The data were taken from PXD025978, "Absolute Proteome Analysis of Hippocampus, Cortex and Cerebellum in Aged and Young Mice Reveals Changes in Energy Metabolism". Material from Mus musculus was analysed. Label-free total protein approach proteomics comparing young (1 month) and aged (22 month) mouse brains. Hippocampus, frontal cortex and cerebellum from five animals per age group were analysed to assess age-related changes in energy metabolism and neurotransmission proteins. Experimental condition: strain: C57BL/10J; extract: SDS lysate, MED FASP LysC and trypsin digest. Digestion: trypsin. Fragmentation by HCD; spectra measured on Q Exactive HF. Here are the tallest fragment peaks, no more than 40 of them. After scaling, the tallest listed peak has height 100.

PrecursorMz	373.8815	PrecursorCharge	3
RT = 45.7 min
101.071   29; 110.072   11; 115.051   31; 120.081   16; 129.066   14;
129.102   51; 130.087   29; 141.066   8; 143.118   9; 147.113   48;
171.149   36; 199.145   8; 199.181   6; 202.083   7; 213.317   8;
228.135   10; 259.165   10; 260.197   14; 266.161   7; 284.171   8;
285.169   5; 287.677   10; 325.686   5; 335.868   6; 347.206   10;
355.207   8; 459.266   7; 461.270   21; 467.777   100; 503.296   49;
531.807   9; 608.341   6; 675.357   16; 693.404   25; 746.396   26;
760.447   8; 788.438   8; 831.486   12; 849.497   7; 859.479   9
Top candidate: GGAGRLFSNLK
Certainty: very high
Molecular formula: C49H82N16O14
Calculated mass: 1118.6196 Da
Bonds covered: 8 of 10
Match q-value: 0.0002
Organism: Mus musculus
Residues whose order the peaks leave open: G4-L6
Assignments:
GA-28 internal: 101.071
b2: 115.051
immonium F: 120.081
GA internal: 129.066
y1-18: 129.102
y1-17: 130.087
y1: 147.113
SN internal: 202.083
NL internal: 228.135
y2: 260.197
AGR internal: 285.169
y9^3+: 335.868
y8-17^2+: 459.266
y4: 461.270
y8^2+: 467.777
y9^2+: 503.296
y10^2+: 531.807
y5: 608.341
b8: 746.396